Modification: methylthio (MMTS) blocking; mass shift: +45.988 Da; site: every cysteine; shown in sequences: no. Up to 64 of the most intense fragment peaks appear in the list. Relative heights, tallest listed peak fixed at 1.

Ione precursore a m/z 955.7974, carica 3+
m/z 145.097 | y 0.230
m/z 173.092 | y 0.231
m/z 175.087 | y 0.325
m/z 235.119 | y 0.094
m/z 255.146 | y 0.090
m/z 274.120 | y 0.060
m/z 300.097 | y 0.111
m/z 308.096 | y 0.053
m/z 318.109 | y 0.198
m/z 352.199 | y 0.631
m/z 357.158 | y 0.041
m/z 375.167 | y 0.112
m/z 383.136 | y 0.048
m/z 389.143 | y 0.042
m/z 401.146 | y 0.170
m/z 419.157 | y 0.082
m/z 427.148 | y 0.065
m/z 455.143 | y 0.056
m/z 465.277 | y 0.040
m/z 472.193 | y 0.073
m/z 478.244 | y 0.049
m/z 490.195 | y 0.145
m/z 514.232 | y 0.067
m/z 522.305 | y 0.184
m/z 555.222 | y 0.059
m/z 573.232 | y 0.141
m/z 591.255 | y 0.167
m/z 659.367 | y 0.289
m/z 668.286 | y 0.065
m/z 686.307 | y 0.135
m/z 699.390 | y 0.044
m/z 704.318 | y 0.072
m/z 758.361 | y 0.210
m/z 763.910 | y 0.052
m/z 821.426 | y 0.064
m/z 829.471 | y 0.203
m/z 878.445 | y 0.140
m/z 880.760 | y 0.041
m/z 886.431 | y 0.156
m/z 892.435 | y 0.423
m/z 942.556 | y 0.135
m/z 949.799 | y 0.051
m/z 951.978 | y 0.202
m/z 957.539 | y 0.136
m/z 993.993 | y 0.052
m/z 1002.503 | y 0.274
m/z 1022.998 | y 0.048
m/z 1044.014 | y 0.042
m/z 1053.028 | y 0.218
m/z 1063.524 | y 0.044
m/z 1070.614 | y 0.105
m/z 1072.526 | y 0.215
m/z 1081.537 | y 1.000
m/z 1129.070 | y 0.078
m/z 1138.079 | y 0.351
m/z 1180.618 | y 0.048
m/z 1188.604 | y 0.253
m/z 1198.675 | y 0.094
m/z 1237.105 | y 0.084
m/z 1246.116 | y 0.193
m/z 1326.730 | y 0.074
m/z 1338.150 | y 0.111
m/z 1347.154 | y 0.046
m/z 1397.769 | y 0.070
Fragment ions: 255.146 [y2 +HV], 352.199 [y3 +P], 522.305 [y5 +GL], 659.367 [y6 +H], 829.471 [y8 +AV], 942.556 [y9 +L], 1070.614 [y10 +Q], 1198.675 [y11 +Q], 1326.730 [y12 +Q], 1397.769 [y13 +A], 699.390 [y13++], 763.910 [y14++ +E], 821.426 [y15++ +D], 878.445 [y16++ +N], 951.978 [y17++ +F], 1002.503 [y18++ +T], 1053.028 [y19++ +T], 1081.537 [y20++ +G], 1138.079 [y21++ +L], 1188.604 [y22++ +T], 1246.116 [y23++ +D], 1347.154 [y24++ +W[+15.9949]], 173.092 [b2 +TA], 375.167 [b3 +W[+15.9949]], 490.195 [b4 +D], 993.993 [y18-NH3++], 1044.014 [y19-H2O++], 1072.526 [y20-H2O++], 1129.070 [y21-H2O++], 1237.105 [y23-H2O++], 1338.150 [y24-H2O++], 357.158 [b3-H2O], 573.232 [b5-H2O], 145.097 [a2], 949.799 [precursor-H2O+++], 235.119 [internal PH], 274.120 [internal AW[+15.9949]], 318.109 [internal W[+15.9949]D], 401.146 [internal W[+15.9949]DT-H2O], 419.157 [internal W[+15.9949]DT]
Possible sequences:
1) TAW[+15.9949]DTLGTTFNDEAQQQLAVHGLPHV	probable
Elemental formula: C126H189N35O42
Theoretical neutral mass: 2864.3729 Da
Matched intensity: 73%
Bond coverage: 21 of 25
Organism: Heligmosomoides polygyrus
Stretches of unproven order: T1-A2, A19-V20, G22-L23, H25-V26

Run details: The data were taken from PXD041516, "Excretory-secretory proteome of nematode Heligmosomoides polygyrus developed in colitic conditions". Sampled organism(s): Heligmosomoides polygyrus bakeri. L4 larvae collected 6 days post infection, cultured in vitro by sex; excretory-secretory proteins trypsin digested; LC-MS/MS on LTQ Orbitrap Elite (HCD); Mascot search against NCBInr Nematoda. Recorded for this sample: material: excretory-secretory products; time: L4 stage (6 days post infection). Proteins were proteolysed with trypsin. The instrument was LTQ Orbitrap Elite.